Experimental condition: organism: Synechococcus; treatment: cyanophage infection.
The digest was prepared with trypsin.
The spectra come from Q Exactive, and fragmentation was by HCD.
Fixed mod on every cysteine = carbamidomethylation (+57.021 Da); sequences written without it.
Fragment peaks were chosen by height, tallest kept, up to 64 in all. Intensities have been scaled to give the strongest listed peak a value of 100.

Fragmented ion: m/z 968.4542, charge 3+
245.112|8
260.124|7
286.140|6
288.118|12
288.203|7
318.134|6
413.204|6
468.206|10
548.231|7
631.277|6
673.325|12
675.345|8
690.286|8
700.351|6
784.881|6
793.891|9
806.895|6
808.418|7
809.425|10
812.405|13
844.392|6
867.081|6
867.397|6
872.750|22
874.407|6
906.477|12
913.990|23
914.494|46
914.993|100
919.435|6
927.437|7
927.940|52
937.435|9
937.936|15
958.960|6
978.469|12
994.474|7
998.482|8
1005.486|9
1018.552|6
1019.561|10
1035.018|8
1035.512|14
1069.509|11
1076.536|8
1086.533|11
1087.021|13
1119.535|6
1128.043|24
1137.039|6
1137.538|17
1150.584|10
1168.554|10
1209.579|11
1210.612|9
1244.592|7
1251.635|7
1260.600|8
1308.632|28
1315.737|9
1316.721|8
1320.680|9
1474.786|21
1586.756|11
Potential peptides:
1. [Acetyl]-SASPTYGELTNQGASTNIAWHQASVDR [0.90]
PTMs: acetylation on the N-terminus | Molecular formula: C123H187N37O45 | Theoretical neutral mass: 2902.3482 Da | Error: -2.5 ppm | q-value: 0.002 | Measured neutral mass: 2902.341 Da
Ion assignments:
| m/z | ion |
|---|---|
| 260.124 | a3 |
| 286.140 | int(SPT) |
| 288.118 | b3 |
| 468.206 | b5-18 |
| 631.277 | b6-18 |
| 675.345 | y6 |
| 806.895 | y15^2 |
| 812.405 | y7 |
| 872.750 | y24^3 |
| 919.435 | y17-17^2 |
| 927.940 | y17^2 |
| 978.469 | y18^2 |
| 998.482 | y8 |
| 1035.018 | y19^2 |
| 1035.512 | y19^2 isotope |
| 1069.509 | y9 |
| 1119.535 | y21-17^2 |
| 1128.043 | y21^2 |
| 1209.579 | y22^2 |
| 1308.632 | y24^2 |